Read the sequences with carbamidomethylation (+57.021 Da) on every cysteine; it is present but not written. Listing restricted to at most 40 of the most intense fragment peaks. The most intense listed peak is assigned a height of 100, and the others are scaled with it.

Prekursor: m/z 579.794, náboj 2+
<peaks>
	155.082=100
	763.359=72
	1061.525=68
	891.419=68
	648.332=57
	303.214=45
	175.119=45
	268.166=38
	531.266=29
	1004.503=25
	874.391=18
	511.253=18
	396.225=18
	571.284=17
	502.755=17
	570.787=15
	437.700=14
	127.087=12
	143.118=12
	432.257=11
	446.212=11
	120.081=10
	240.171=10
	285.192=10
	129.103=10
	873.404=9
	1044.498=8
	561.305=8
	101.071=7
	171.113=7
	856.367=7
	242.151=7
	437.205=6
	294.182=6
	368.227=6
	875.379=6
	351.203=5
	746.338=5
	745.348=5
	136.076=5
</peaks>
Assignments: 175.119 [y1 +R], 303.214 [y2 +K], 432.257 [y3 +E], 561.305 [y4 +E], 648.332 [y5 +S], 763.359 [y6 +D], 891.419 [y7 +Q], 446.212 [y7++], 1004.503 [y8 +L], 502.755 [y8++], 1061.525 [y9 +G], 531.266 [y9++], 155.082 [b2 +PG], 268.166 [b3 +L], 396.225 [b4 +Q], 511.253 [b5 +D], 856.367 [b8 +SEE], 745.348 [y6-H2O], 746.338 [y6-NH3], 873.404 [y7-H2O], 874.391 [y7-NH3], 437.205 [y7-H2O++], 437.700 [y7-NH3++], 1044.498 [y9-NH3], 127.087 [a2], 240.171 [a3], 368.227 [a4], 570.787 [prec-H2O++], 571.284 [prec-NH3++], 143.118 [internal GL-CO], 171.113 [internal GL], 242.151 [internal LQ], 101.071 [Imm-Q]
Sequences that fit:
* PGLQDSEEKR (high)
Modified residues: none
Chemical formula: C47H79N15O19
Intensity explained: 94%
Backbone bonds with an ion: 9 of 9
Protein: Polycomb group RING finger protein 1 (PCGF1, Q9BSM1)
Location: 113-122
Neutral mass: 1157.573 Da
Peptide ends: one end was not made by the enzyme

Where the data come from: This sample is of Homo sapiens origin. The study examines how the deubiquitinase USP7 and TRIM27 contribute to the non-canonical PRC1.1 Polycomb complex in leukemia cells. GFP-tagged Polycomb subunits or USP7 were pulled down from K562 nuclear extracts, and interactors were quantified label-free. Pull-downs compared USP7 inhibitor (P22077) treatment with DMSO vehicle. Proteins were subjected to digestion with trypsin. Instrument = Q Exactive; fragmentation = HCD.